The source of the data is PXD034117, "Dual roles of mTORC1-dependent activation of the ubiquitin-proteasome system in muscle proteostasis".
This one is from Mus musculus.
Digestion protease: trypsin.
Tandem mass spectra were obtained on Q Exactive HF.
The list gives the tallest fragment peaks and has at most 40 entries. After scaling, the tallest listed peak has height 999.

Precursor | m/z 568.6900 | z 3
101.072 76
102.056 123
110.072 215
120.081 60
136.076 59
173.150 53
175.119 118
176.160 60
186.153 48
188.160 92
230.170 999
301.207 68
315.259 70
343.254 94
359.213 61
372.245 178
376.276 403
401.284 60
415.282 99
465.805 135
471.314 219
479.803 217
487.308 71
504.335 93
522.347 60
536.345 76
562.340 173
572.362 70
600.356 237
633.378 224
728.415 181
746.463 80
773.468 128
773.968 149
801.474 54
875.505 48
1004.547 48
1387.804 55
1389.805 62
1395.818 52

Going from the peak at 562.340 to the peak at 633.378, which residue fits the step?
Spacing 71.038 -> alanine (A), residue mass 71.037.

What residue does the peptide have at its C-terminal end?
K = lysine.

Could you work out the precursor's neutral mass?
From (m/z − 1.00728) × 3 we get 1703.048 Da.

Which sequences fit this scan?
- [TMT6plex]-LK[TMT6plex]EELAGEK[TMT6plex], 0.90

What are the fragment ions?
y1 +K[TMT6plex] 376.276
y3 +GE 562.340
y4 +A 633.378
y5 +L 746.463
y6 +E 875.505
y7 +E 1004.547
b1 +[TMT6plex]-L 343.254
b3++ +K[TMT6plex]E 415.282
b4++ +E 479.803
b5++ +L 536.345
y2-H2O 487.308
a1 315.259
imm(E) 102.056
intact tag 230.170

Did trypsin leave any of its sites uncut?
Number missed: 1, directly after K2.

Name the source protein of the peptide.
Thyroid hormone receptor interactor 11 (Trip11, B2RY51), residues 532 to 540.

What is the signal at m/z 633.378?
The peak at m/z 633.378 belongs to y4, i.e. the last 4 residues (AGEK), charge 1+.